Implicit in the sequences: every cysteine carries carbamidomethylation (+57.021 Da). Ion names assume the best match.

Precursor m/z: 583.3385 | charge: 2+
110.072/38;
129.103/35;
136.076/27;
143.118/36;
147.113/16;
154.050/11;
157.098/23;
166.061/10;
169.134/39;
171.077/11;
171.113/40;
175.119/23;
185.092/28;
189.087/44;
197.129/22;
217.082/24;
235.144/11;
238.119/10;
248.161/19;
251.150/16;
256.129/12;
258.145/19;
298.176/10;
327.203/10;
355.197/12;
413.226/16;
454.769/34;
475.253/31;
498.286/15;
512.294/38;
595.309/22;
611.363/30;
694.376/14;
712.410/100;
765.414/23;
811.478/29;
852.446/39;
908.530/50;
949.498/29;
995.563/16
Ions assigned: 110.07 is imm(H), 143.12 is a2, 157.10 is SP-28 internal, 169.13 is PV-28 internal, 171.11 is b2, 175.12 is y1, 185.09 is SP internal, 197.13 is PV internal, 258.15 is b3, 298.18 is LSP internal, 327.20 is a4, 355.20 is b4, 413.23 is y3, 454.77 is y8(2+), 498.29 is y9(2+), 512.29 is y4, 611.36 is y5, 712.41 is y6, 811.48 is y7, 908.53 is y8, 995.56 is y9
First choice: GLSPVTVVTHR - 99%
Theoretical neutral mass: 1164.6615 Da
Explained intensity: 61%
Backbone bonds with an ion: 8 of 10
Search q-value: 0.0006
Source protein: Uncharacterized protein LOC116304714 (LOC116304714, A0A6P8ITV1)
Location: 273-283
Residues the ladder does not order: G1-L2, T9-H10

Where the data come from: The sample under study is from Actinia fragacea. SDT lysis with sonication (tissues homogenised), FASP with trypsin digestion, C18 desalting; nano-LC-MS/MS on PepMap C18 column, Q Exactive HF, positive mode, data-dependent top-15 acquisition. The enzyme used for digestion was trypsin. The instrument in this experiment was Q Exactive HF; ions were fragmented by HCD.